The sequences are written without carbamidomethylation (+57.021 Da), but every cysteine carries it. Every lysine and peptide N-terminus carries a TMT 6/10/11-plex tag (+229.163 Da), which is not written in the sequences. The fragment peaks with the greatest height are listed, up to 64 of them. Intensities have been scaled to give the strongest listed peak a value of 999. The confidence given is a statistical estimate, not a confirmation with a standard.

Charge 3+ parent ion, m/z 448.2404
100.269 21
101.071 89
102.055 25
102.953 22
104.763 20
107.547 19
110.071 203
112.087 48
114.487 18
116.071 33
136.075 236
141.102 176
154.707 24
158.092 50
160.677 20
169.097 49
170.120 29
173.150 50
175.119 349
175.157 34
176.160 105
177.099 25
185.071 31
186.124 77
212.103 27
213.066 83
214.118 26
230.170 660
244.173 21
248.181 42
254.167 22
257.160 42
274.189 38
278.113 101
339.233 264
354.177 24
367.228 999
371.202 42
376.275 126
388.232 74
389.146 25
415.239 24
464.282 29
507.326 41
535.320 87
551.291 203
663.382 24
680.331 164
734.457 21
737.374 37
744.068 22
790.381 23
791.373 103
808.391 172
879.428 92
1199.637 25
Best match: HPAQEYNVR [0.99]
Mods: only the fixed ones; Calculated mass: 1341.6992 Da; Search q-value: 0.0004; Taxon: Homo sapiens; Neutral mass: 1341.699 Da; Peptide ends: one end was not made by the enzyme; Stretches of unproven order: none
Peak annotations:
100.269 21 none
101.071 89 imm Q
102.055 25 imm E
102.953 22 none
104.763 20 none
107.547 19 none
110.071 203 imm H
112.087 48 imm R-NH3
114.487 18 none
116.071 33 none
136.075 236 imm Y
141.102 176 internal PA-CO
154.707 24 none
158.092 50 y1-NH3+
160.677 20 none
169.097 49 internal PA
170.120 29 none
173.150 50 none
175.119 349 y1+
175.157 34 none
176.160 105 none
177.099 25 none
185.071 31 none
186.124 77 internal NV-CO
212.103 27 none
213.066 83 none
214.118 26 internal NV
230.170 660 cleaved tag
244.173 21 none
248.181 42 none
254.167 22 none
257.160 42 y2-NH3+
274.189 38 y2+
278.113 101 internal YN
339.233 264 a1+
354.177 24 none
367.228 999 b1+
371.202 42 y3-NH3+
376.275 126 none
388.232 74 y3+
389.146 25 none
415.239 24 none
464.282 29 b2+
507.326 41 a3+
535.320 87 b3+
551.291 203 y4+
663.382 24 b4+
680.331 164 y5+
734.457 21 none
737.374 37 none
744.068 22 none
790.381 23 y6-H2O+
791.373 103 y6-NH3+
808.391 172 y6+
879.428 92 y7+
1199.637 25 none

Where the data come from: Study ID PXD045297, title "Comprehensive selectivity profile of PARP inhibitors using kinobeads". The sample is from Homo sapiens. Kinobeads competition pull-down with PARP inhibitors (olaparib, talazoparib, niraparib) in a lysate mix of human cell lines and placenta, in a 9-point dose-response with TMT quantification. The aim is to find kinase off-targets of each inhibitor. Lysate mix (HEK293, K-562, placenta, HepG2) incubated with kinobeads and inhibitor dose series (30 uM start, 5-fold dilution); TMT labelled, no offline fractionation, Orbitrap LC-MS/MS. The proteins were cleaved with trypsin.